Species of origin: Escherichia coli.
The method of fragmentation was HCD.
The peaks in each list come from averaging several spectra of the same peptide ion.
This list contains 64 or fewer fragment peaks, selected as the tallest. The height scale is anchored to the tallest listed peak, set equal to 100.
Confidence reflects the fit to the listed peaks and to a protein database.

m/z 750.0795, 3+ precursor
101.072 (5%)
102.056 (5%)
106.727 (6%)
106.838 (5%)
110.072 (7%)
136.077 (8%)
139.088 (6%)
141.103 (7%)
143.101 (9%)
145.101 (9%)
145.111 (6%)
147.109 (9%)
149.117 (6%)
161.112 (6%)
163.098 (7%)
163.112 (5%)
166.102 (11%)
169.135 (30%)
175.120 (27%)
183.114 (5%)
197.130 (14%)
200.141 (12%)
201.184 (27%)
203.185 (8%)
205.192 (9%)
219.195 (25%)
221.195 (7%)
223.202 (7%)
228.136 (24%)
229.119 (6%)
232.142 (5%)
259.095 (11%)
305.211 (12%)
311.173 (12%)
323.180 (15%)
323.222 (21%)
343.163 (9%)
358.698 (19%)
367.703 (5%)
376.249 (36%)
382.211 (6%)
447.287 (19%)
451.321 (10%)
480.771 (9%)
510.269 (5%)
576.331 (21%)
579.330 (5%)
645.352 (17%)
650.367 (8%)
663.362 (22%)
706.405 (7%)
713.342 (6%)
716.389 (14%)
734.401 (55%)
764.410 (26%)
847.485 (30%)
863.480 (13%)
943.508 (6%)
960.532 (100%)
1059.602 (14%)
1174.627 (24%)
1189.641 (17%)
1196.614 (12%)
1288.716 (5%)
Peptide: [iTRAQ8plex]-AAESALNIDVPVNAQYIR, confident, 99%
Molecular formula: C92[13C]7H162N27[15N]O31
Matched intensity: 68%
Backbone bonds with an ion: 14 of 17
Protein match: Hydrogenase-2 large chain (hybC, P0ACE0)
Assigned peaks: 960.532 [y8]; 734.401 [b5]; 376.249 [b1]; 169.135 [int(VP-28)]; 847.485 [b6]; 175.120 [y1]; 764.410 [y6]; 1174.627 [y10]; 228.136 [int(LN)]; 663.362 [b4]; 576.331 [b3]; 447.287 [b2]; 1189.641 [b9]; 645.352 [b4-18]; 716.389 [b5-18]; 197.130 [int(VP)]; 1059.602 [y9]; 863.480 [y7]; 200.141 [int(LN-28)]; 311.173 [int(PVN)]; 305.211 [cleaved tag]; 343.163 [int(NID)]; 480.771 [y8^2]; 136.077 [Imm-Y]; 650.367 [y5]; 706.405 [a5]; 382.211 [int(PVNA)]; 943.508 [b7-18]; 229.119 [int(ID)]; 510.269 [int(PVNAQ)]; 102.056 [Imm-E]; 1288.716 [b10]; 101.072 [Imm-Q]; 579.330 [y4]